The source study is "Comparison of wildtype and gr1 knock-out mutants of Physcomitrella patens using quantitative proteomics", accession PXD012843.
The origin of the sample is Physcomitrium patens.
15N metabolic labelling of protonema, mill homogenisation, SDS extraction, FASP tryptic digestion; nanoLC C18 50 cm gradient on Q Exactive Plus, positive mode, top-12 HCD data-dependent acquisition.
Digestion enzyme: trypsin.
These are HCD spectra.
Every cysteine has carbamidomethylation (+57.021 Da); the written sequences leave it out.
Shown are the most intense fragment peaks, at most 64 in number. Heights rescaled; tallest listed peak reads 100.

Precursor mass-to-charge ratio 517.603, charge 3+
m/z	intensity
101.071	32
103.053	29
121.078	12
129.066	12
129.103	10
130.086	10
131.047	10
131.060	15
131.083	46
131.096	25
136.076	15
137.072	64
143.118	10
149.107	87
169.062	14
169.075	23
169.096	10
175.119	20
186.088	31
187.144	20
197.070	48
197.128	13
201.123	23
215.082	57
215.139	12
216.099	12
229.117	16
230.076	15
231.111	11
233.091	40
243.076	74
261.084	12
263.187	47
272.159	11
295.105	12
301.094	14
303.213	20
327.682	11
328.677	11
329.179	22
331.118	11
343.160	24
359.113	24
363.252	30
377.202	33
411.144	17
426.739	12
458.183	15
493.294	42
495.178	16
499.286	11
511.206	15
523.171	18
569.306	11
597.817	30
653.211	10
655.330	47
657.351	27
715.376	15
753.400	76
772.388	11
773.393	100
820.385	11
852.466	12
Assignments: 175.119 [y(1) +R], 303.213 [y(2) +K], 328.677 [y(5)²⁺ +HSE], 753.400 [y(6) +P], 377.202 [y(6)²⁺], 852.466 [y(7) +V], 426.739 [y(7)²⁺], 569.306 [y(10)²⁺ +GLD], 597.817 [y(11)²⁺ +G], 655.330 [y(12)²⁺ +D], 129.066 [b(2) +GA], 101.071 [a(2)]
Match: GALDGGLDVPHSEKR, 99%
Formula: C65H107N21O23
Calculated mass: 1549.7849 Da
Explained intensity: 20%
Backbone bonds with an ion: 9 of 14
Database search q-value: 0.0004
Residues whose order the peaks leave open: G1-A2, G6-D8, H11-E13